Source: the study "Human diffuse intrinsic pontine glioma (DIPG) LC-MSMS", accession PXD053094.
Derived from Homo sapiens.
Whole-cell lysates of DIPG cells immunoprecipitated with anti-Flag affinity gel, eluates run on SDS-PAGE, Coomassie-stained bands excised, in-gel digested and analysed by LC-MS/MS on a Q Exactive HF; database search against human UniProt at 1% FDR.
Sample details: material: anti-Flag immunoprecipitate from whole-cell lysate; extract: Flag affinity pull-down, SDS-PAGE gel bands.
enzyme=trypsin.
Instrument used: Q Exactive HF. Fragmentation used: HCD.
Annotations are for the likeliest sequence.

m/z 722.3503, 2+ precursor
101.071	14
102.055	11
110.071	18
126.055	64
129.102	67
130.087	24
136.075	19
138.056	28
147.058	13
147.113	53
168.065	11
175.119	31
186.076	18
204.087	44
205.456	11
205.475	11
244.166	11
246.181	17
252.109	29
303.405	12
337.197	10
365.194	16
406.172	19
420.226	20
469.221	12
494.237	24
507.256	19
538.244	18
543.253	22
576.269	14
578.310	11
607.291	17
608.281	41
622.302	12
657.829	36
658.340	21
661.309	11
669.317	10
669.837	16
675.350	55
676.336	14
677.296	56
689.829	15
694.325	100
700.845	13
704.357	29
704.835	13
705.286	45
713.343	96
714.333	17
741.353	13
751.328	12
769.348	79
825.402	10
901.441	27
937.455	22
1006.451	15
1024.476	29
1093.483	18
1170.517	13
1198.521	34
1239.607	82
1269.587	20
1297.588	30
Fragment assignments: 147.113 y1 | 246.181 y2 | 420.226 y3 | 507.256 y4 | 675.350 y6 | 901.441 y8 | 657.829 y12^2+ | 543.253 b5 | 769.348 b7 | 469.221 b9^2+ | 1024.476 b10 | 1198.521 b11 | 1297.588 b12 | 129.102 y1-H2O | 130.087 y1-NH3 | 622.302 b6-H2O | 751.328 b7-H2O | 1006.451 b10-H2O | 102.055 a1 | 741.353 a7 | 1170.517 a11 | 1269.587 a12 | 713.343 p-H2O^2+
Putative IDs:
1) EREGAPEPASC[+71.0371]VK - 0.99
Source protein: Condensin-2 complex subunit H2 (NCAPH2, Q6IBW4)
Species: Homo sapiens
Residues the ladder does not order: R2-A5, P6-E7, P8-A9